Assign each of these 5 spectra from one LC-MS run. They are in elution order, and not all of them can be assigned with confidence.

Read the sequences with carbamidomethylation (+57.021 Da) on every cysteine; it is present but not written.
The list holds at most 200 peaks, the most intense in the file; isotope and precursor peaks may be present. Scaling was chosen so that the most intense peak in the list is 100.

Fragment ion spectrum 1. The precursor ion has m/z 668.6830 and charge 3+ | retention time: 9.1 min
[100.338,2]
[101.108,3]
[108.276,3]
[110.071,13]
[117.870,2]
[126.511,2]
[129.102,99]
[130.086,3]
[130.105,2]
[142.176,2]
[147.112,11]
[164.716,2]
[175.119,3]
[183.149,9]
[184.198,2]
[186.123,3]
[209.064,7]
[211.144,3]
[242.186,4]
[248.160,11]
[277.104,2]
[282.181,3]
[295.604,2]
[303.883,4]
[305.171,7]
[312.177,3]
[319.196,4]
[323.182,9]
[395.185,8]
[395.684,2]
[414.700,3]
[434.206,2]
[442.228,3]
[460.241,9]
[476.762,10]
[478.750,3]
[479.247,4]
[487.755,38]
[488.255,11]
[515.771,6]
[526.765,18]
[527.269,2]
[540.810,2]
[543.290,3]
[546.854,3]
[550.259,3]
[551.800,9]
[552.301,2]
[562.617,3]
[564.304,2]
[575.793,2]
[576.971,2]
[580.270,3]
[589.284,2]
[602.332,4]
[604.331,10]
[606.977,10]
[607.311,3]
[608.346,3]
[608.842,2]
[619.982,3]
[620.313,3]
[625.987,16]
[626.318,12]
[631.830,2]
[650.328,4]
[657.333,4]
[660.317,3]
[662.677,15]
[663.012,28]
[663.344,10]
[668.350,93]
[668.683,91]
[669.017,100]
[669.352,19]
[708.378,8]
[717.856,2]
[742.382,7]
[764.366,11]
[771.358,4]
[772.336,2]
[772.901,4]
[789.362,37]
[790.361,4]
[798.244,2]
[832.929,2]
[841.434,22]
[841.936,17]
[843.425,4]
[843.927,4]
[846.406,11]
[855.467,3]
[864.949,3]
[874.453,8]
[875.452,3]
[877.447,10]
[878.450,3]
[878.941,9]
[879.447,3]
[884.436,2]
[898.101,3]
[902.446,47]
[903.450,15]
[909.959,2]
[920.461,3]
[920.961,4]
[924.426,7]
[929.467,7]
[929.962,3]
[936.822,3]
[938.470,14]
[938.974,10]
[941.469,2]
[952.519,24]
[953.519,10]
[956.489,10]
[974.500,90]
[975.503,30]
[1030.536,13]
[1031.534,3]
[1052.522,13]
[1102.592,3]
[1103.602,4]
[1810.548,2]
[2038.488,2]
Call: unidentified

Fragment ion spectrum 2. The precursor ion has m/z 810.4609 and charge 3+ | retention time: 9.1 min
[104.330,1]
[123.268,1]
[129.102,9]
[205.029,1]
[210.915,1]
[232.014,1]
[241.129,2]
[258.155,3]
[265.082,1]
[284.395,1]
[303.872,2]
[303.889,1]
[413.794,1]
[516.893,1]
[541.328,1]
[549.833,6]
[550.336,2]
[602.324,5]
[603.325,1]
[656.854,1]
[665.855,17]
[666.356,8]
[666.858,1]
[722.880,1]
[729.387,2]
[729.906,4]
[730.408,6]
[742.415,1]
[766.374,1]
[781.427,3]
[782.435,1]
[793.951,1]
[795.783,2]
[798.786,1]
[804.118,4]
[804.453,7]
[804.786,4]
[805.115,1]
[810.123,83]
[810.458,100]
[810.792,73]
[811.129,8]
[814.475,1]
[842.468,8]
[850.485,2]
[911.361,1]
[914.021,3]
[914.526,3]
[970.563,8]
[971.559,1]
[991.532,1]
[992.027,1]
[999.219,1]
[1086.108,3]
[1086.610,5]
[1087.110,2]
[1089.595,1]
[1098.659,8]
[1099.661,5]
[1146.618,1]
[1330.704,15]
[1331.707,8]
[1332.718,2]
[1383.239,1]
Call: TRPSSTVIKKPSGGSSKKPATSAR via the M+1 peak [0.90]
Mods: none; Protein's organism: Homo sapiens
Interpreted peaks:
ion	m/z
b2-NH3	241.13
b2	258.16
b10++	549.83
b10++ isotope	550.34
y6	602.32
y6 isotope	603.33
y14-H2O++	656.85
y14++	665.86
y14++ isotope	666.36
y14++ 2nd isotope	666.86
b7	729.39
y15++	729.91
y15++ isotope	730.41
b15++	742.42
y16++	793.95
p-H2O+++	804.12
p-H2O+++ isotope	804.45
p-H2O+++ 2nd isotope	804.79
p-H2O+++ 3rd isotope	805.12
p+++	810.12
p+++ isotope	810.46
p+++ 2nd isotope	810.79
p+++ 3rd isotope	811.13
a8	814.48
b8	842.47
y17++	850.49
b18++	914.02
b18++ isotope	914.53
b9	970.56
b9 isotope	971.56
y22++	1086.11
y22++ isotope	1086.61
y22++ 2nd isotope	1087.11
y11	1089.60
b10	1098.66
b10 isotope	1099.66
y12	1146.62
y14	1330.70
y14 isotope	1331.71
y14 2nd isotope	1332.72

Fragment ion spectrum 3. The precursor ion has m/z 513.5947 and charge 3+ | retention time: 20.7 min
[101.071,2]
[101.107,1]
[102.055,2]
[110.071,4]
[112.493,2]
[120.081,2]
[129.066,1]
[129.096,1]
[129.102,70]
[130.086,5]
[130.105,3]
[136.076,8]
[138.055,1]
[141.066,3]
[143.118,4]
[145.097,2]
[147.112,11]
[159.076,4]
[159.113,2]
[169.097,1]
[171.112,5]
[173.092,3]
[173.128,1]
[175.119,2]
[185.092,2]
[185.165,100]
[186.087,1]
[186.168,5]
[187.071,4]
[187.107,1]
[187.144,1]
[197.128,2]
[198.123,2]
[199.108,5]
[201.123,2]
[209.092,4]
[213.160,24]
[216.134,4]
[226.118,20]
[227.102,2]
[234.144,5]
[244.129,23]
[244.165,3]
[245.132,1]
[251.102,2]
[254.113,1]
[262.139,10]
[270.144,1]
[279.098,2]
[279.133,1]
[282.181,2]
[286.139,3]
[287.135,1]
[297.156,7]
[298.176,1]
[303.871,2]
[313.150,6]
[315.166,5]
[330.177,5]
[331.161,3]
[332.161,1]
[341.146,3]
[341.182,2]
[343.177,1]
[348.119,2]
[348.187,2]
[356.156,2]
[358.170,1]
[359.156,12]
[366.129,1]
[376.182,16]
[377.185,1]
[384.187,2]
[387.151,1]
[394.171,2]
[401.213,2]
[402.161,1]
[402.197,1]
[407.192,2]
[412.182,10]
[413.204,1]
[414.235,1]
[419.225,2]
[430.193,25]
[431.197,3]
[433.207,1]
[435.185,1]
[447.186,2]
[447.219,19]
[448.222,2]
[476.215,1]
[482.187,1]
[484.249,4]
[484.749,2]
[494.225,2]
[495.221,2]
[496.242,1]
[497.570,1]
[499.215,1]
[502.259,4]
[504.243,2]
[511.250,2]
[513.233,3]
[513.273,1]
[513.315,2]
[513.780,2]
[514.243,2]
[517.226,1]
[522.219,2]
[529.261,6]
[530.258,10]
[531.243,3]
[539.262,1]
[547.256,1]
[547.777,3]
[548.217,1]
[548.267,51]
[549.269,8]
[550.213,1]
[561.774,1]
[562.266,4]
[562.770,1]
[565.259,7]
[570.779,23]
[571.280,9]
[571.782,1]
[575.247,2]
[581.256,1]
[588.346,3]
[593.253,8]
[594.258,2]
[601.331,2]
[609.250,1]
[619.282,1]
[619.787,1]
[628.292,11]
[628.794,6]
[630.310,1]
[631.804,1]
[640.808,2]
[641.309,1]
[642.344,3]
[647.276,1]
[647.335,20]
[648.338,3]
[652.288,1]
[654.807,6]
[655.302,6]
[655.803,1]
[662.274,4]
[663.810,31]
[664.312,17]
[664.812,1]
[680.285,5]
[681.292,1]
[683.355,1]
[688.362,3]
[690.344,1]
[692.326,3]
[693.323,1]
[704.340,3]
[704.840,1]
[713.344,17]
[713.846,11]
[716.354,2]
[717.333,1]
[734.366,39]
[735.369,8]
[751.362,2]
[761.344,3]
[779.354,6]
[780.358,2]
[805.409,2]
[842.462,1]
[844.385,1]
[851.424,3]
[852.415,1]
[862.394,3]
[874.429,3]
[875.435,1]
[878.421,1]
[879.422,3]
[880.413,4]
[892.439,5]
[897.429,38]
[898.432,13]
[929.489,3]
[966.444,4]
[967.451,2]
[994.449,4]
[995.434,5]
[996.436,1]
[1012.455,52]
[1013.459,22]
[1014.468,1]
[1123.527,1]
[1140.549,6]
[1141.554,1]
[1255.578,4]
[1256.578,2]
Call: IVADKDYSVTANS[+27.9949]K [0.80]
Interpreted peaks:
ion	m/z
imm. K	101.11
y1-H2O	129.10
y1-NH3	130.09
y1-H2O isotope	130.11
imm. Y	136.08
internal VA-CO	143.12
internal TA-CO	145.10
y1	147.11
internal AD-CO	159.08
internal SV-CO	159.11
internal SV-H2O	169.10
internal VA	171.11
internal TA	173.09
internal VT-CO	173.13
a2	185.17
internal AN	186.09
a2 isotope	186.17
internal AD	187.07
internal SV	187.11
internal VT	201.12
b2	213.16
y2-H2O	244.13
y2-H2O isotope	245.13
internal YS	251.10
y2	262.14
internal DY	279.10
internal VAD	286.14
internal TAN	287.14
y6-H2O++	315.17
internal DYS-H2O	348.12
y3-H2O	358.17
y3-NH3	359.16
internal DYS	366.13
y3	376.18
y3 isotope	377.19
internal TANS[+27.9949]	402.16
internal KDY	407.19
internal VADK	414.24
y4-NH3	430.19
y4-NH3 isotope	431.20
y4	447.22
y4 isotope	448.22
internal KDYS	494.23
internal DKDY	522.22
y5-H2O	530.26
y5-NH3	531.24
y5	548.27
y5 isotope	549.27
y10-H2O++	561.77
y10-NH3++	562.27
y10-NH3++ isotope	562.77
y10++	570.78
y10++ isotope	571.28
y10++ 2nd isotope	571.78
y11-H2O++	619.28
y11-H2O++ isotope	619.79
y11++	628.29
y11++ isotope	628.79
y6-NH3	630.31
b6	642.34
y6	647.34
y6 isotope	648.34
y12-H2O++	654.81
y12-NH3++	655.30
y12-NH3++ isotope	655.80
y12++	663.81
y12++ isotope	664.31
y12++ 2nd isotope	664.81
y13-H2O++	704.34
y13-H2O++ isotope	704.84
y13++	713.34
y13++ isotope	713.85
y7-H2O	716.35
y7-NH3	717.33
y7	734.37
y7 isotope	735.37
b7	805.41
b8-H2O	874.43
b8-H2O isotope	875.44
y8-H2O	879.42
b8	892.44
y8	897.43
y8 isotope	898.43
y9-H2O	994.45
y9-NH3	995.43
y9-NH3 isotope	996.44
y9	1012.46
y9 isotope	1013.46
y9 2nd isotope	1014.47
y10-NH3	1123.53
y10	1140.55
y10 isotope	1141.55
y11	1255.58
y11 isotope	1256.58

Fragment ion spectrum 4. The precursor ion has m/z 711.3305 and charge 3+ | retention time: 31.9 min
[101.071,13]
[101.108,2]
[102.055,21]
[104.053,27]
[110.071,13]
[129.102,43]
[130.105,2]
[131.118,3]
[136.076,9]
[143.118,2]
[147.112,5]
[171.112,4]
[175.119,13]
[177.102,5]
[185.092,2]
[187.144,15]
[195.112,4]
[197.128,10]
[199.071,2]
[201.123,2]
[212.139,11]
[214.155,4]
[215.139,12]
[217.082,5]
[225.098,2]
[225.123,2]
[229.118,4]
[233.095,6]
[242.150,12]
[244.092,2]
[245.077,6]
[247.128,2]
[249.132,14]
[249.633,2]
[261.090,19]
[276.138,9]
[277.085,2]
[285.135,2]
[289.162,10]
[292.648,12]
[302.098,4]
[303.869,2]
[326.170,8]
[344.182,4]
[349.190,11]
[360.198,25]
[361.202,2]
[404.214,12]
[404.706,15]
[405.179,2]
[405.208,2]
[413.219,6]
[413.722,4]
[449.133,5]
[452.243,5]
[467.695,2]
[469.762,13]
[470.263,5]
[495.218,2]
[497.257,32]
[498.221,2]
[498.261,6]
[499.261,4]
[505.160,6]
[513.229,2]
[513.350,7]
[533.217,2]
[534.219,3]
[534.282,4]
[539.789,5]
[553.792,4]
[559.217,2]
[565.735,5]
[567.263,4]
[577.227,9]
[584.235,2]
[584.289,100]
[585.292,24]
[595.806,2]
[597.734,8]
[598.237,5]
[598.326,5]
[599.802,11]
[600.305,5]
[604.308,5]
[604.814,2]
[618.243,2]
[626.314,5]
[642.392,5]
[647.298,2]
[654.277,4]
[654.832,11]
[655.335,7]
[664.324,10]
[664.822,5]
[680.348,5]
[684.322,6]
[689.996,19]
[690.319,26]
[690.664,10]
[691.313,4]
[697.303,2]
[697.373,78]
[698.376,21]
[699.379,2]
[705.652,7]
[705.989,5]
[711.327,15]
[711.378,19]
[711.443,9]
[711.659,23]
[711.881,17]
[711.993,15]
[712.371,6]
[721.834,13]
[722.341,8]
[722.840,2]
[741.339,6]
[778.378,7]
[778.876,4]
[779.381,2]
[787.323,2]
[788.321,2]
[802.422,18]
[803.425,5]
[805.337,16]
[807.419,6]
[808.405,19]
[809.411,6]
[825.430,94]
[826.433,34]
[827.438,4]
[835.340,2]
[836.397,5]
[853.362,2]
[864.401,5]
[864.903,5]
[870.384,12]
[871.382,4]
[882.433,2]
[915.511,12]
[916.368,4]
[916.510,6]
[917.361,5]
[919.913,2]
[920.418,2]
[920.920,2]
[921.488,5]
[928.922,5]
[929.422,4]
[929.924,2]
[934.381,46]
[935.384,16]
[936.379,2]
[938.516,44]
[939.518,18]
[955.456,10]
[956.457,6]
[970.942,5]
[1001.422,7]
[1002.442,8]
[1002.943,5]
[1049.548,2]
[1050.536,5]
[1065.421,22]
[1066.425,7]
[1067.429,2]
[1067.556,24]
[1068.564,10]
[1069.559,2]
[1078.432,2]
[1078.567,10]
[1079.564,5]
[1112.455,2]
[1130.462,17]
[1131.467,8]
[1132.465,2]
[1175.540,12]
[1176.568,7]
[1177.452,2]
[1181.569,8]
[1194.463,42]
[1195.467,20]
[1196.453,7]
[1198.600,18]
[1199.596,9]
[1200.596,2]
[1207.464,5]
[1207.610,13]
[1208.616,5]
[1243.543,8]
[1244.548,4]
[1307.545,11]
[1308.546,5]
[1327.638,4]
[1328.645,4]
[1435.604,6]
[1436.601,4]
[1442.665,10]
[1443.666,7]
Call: KM[+15.9949]EGDLN[+0.9840]EMEIQLSHANR [0.99]
Mods: oxidation on M2 and deamidation on N7; Error: +1.1 ppm
Interpreted peaks:
ion	m/z
imm. Q	101.07
a1	101.11
imm. E	102.06
imm. M	104.05
imm. H	110.07
y1	175.12
internal LS	201.12
b2-CH4SO	212.14
internal IQ-CO	214.16
internal N[+0.9840]E-CO	217.08
internal SH	225.10
internal DL	229.12
internal EM-CO	233.10
internal IQ	242.15
internal N[+0.9840]E	245.08
y4++	249.13
y4++ isotope	249.63
internal EM	261.09
b2	276.14
internal M[+15.9949]E	277.09
y2	289.16
y5++	292.65
internal EGD	302.10
y6++	349.19
y3	360.20
y3 isotope	361.20
y7-H2O++	404.21
y7-NH3++	404.71
b3	405.18
y7-NH3++ isotope	405.21
y7++	413.22
y7++ isotope	413.72
internal M[+15.9949]EGD	449.13
b8++	467.70
y8++	469.76
y8++ isotope	470.26
y4	497.26
y4 isotope	498.26
internal N[+0.9840]EME	505.16
b5-CH4SO	513.23
b9++	533.22
y9++	534.28
b5-H2O	559.22
y5-NH3	567.26
b5	577.23
y5	584.29
y5 isotope	585.29
b10++	597.73
b10++ isotope	598.24
y10++	599.80
y10++ isotope	600.31
b6-CH4SO	626.31
b11++	654.28
y11++	664.32
y11++ isotope	664.82
y6-NH3	680.35
p-CH4SO+++	690.00
y6	697.37
y6 isotope	698.38
y6 2nd isotope	699.38
p-NH3+++	705.65
p-NH3+++ isotope	705.99
p+++	711.33
p+++ isotope	711.66
p+++ 2nd isotope	711.99
y12++	721.83
y12++ isotope	722.34
y12++ 2nd isotope	722.84
b7-CH4SO	741.34
y13++	778.38
y13++ isotope	778.88
y13++ 2nd isotope	779.38
b7-H2O	787.32
b7-H2O isotope	788.32
b7	805.34
y7-H2O	807.42
y7-NH3	808.41
y7-NH3 isotope	809.41
y7	825.43
y7 isotope	826.43
y7 2nd isotope	827.44
y15++	864.40
y15++ isotope	864.90
b8-CH4SO	870.38
b8-CH4SO isotope	871.38
b8-H2O	916.37
b8-NH3	917.36
y16-H2O++	919.91
y16-H2O++ isotope	920.42
y16-H2O++ 2nd isotope	920.92
y8-NH3	921.49
y16++	928.92
y16++ isotope	929.42
y16++ 2nd isotope	929.92
b8	934.38
b8 isotope	935.38
b8 2nd isotope	936.38
y8	938.52
y8 isotope	939.52
b9-CH4SO	1001.42
y17++	1002.44
y17++ isotope	1002.94
y9-H2O	1049.55
y9-NH3	1050.54
b9	1065.42
b9 isotope	1066.43
b9 2nd isotope	1067.43
y9	1067.56
y9 isotope	1068.56
y9 2nd isotope	1069.56
b10-CH4SO	1130.46
b10-CH4SO isotope	1131.47
b10-CH4SO 2nd isotope	1132.47
y10-NH3	1181.57
b10	1194.46
b10 isotope	1195.47
y10	1198.60
y10 isotope	1199.60
y10 2nd isotope	1200.60
b11-CH4SO	1243.54
b11-CH4SO isotope	1244.55
b11	1307.55
b11 isotope	1308.55
y11	1327.64
y11 isotope	1328.65
b12	1435.60
b12 isotope	1436.60
y12	1442.67
y12 isotope	1443.67

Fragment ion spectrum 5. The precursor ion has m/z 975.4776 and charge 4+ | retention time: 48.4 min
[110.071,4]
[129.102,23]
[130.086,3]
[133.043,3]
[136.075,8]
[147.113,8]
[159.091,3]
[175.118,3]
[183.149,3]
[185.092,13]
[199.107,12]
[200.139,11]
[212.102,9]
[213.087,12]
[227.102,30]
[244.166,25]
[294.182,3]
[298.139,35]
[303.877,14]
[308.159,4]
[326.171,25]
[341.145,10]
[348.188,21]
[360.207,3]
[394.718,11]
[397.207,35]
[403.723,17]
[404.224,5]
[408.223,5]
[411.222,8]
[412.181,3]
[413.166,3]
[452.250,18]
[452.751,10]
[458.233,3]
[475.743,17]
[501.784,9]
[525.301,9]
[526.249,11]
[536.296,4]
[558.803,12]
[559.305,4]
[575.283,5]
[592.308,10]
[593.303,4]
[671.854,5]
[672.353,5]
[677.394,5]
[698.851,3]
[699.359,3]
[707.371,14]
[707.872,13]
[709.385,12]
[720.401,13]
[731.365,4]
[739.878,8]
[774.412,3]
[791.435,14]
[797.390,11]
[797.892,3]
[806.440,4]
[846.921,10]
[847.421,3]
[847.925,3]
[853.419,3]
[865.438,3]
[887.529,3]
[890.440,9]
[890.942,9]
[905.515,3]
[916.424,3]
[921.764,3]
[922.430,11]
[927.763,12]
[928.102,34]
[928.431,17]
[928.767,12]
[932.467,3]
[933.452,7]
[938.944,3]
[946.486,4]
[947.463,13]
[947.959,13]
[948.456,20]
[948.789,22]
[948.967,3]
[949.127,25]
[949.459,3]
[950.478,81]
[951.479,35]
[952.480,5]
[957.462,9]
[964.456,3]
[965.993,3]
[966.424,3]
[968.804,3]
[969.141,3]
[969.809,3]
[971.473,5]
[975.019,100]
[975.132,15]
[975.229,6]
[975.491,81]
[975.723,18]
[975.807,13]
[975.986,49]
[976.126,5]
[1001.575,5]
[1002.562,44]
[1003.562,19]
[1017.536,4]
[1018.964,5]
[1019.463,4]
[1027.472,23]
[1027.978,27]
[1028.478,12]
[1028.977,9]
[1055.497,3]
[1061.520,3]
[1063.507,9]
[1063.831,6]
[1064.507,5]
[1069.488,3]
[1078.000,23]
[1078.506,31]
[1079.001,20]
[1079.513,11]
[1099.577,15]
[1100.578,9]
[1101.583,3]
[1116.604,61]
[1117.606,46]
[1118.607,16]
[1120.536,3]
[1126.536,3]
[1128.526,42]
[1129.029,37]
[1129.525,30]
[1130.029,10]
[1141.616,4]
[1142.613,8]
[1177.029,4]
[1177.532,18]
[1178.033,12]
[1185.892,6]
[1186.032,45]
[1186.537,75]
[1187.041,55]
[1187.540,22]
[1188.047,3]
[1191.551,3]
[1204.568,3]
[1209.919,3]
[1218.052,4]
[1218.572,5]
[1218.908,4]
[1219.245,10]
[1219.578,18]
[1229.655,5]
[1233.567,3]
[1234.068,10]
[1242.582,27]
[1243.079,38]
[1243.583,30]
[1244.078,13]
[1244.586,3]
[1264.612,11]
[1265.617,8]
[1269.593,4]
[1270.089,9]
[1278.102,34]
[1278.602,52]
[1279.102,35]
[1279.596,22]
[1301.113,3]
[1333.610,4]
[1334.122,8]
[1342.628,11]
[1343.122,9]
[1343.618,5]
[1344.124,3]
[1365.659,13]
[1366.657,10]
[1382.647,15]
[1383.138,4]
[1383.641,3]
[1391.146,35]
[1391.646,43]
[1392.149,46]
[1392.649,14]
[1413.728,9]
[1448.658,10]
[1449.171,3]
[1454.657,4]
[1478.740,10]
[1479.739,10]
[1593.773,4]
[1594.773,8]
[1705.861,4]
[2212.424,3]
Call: DPIAKPSPPVNPEAIDTTCNSVDLTWQPPRHDGGSK via the M+2 peak [0.99]
Mods: only the fixed ones; Protein's organism: Homo sapiens
Interpreted peaks:
ion	m/z
imm. H	110.07
y1-H2O	129.10
y1-NH3	130.09
imm. C(cam)	133.04
y1	147.11
imm. W	159.09
a2	185.09
internal PE-CO	199.11
internal AK	200.14
internal NP	212.10
b2	213.09
internal PE	227.10
internal PPV	294.18
internal PEA	298.14
b3-H2O	308.16
b3	326.17
internal NPE	341.15
y4	348.19
b8-H2O++	394.72
b4	397.21
b8++	403.72
b8++ isotope	404.22
internal PPVN	408.22
internal PEAI	411.22
internal NPEA	412.18
b9++	452.25
b9++ isotope	452.75
y9++	475.74
b10++	501.78
b5	525.30
internal PEAID	526.25
b11++	558.80
b11++ isotope	559.31
internal PSPPVN	592.31
b13++	671.85
b13++ isotope	672.35
b14-NH3++	698.85
b14-NH3++ isotope	699.36
b14++	707.37
b14++ isotope	707.87
b7	709.39
y13-NH3++	731.37
y13++	739.88
y14++	797.39
y14++ isotope	797.89
b8	806.44
y15++	846.92
y15++ isotope	847.42
y15++ 2nd isotope	847.93
y8	853.42
y16++	890.44
y16++ isotope	890.94
y25+++	927.76
y25+++ isotope	928.10
y25+++ 2nd isotope	928.43
y25+++ 3rd isotope	928.77
y9-H2O	932.47
y9-NH3	933.45
y17-NH3++	938.94
y17++	947.46
y17++ isotope	947.96
y17++ 2nd isotope	948.46
y9	950.48
y9 isotope	951.48
y9 2nd isotope	952.48
b10	1002.56
b10 isotope	1003.56
y18-NH3++	1018.96
y18-NH3++ isotope	1019.46
y18++	1027.47
y18++ isotope	1027.98
y18++ 2nd isotope	1028.48
y18++ 3rd isotope	1028.98
y10-NH3	1061.52
y29+++	1063.51
y19-NH3++	1069.49
y19++	1078.00
y19++ isotope	1078.51
y19++ 2nd isotope	1079.00
b11-NH3	1099.58
b11-NH3 isotope	1100.58
b11-NH3 2nd isotope	1101.58
b11	1116.60
b11 isotope	1117.61
b11 2nd isotope	1118.61
y20++	1128.53
y20++ isotope	1129.03
y20++ 2nd isotope	1129.53
y20++ 3rd isotope	1130.03
y21-H2O++	1177.03
y21-NH3++	1177.53
y21-NH3++ isotope	1178.03
y21++	1186.03
y21++ isotope	1186.54
y21++ 2nd isotope	1187.04
y21++ 3rd isotope	1187.54
y22-H2O++	1233.57
y22-NH3++	1234.07
y22++	1242.58
y22++ isotope	1243.08
y22++ 2nd isotope	1243.58
y22++ 3rd isotope	1244.08
y11	1264.61
y11 isotope	1265.62
y23-NH3++	1269.59
y23-NH3++ isotope	1270.09
y23++	1278.10
y23++ isotope	1278.60
y23++ 2nd isotope	1279.10
y23++ 3rd isotope	1279.60
y24-H2O++	1333.61
y24-NH3++	1334.12
y24++	1342.63
y24++ isotope	1343.12
y24++ 2nd isotope	1343.62
y24++ 3rd isotope	1344.12
y12	1365.66
y12 isotope	1366.66
y25-NH3++	1382.65
y25-NH3++ isotope	1383.14
y25-NH3++ 2nd isotope	1383.64
y25++	1391.15
y25++ isotope	1391.65
y25++ 2nd isotope	1392.15
y25++ 3rd isotope	1392.65
b14	1413.73
y13	1478.74
y13 isotope	1479.74
y14	1593.77
y14 isotope	1594.77

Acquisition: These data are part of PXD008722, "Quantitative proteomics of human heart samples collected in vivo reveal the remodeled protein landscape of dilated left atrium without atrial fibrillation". Sample species: Homo sapiens. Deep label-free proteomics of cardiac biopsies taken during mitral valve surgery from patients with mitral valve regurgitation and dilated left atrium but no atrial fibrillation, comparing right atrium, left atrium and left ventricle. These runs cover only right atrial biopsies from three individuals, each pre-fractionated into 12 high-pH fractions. Experimental condition: material: right atrium biopsy; clinical group: mitral valve regurgitation; fraction: 4. Protein cleavage by trypsin. Measured on Q Exactive (HCD).